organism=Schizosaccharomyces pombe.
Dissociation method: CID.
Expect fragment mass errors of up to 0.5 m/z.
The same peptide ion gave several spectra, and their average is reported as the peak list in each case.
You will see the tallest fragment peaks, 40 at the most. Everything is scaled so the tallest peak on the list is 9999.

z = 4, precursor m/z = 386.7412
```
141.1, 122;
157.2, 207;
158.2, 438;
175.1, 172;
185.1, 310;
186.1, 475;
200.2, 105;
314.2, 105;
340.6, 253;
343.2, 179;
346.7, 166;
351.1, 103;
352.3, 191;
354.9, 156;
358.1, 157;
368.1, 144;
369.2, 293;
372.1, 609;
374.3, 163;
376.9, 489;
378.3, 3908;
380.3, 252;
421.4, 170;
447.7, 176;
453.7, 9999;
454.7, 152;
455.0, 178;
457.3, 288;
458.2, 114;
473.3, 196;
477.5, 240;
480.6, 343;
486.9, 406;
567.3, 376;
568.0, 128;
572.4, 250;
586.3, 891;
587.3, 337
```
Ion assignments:
* 453.7 = y8²⁺
* 567.3 = b5
* 376.9 = b7²⁺
Best hit: KANRPANIIPPKPK
Probability: 75%